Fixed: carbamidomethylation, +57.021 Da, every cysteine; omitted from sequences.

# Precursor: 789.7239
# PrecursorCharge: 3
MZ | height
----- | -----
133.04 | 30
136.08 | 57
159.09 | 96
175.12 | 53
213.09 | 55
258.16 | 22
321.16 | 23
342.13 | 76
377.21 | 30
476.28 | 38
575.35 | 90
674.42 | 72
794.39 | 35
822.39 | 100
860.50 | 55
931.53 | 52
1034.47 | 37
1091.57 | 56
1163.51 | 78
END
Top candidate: RICQTYPDEICAWVVVTTR
Chance of being right: 0.99
Mods: only the fixed ones | Elemental formula: C103H163N29O31S2 | Cleavages seen: 11 of 18 | Precursor neutral mass: 2366.150 Da
Labelled peaks:
- y1+, 175.12
- y3+, 377.21
- y4+, 476.28
- y5+, 575.35
- y6+, 674.42
- y7+, 860.50
- y8+, 931.53
- y9+, 1091.57
- b6+, 822.39
- b8+, 1034.47
- b9+, 1163.51
- y2-H2O+, 258.16
- b5-H2O++, 321.16
- a6+, 794.39
- internal-PD, 213.09
- internal-PDE, 342.13
- immonium C(cam), 133.04
- immonium Y, 136.08
- immonium W, 159.09

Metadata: The origin of the sample is Rattus norvegicus. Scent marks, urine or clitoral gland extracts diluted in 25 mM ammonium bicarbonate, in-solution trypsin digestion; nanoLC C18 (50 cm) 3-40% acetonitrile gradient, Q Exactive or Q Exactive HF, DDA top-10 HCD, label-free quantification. Sample conditions: method: nanoLC-MS/MS, data-dependent acquisition, label-free. For digestion, trypsin was used.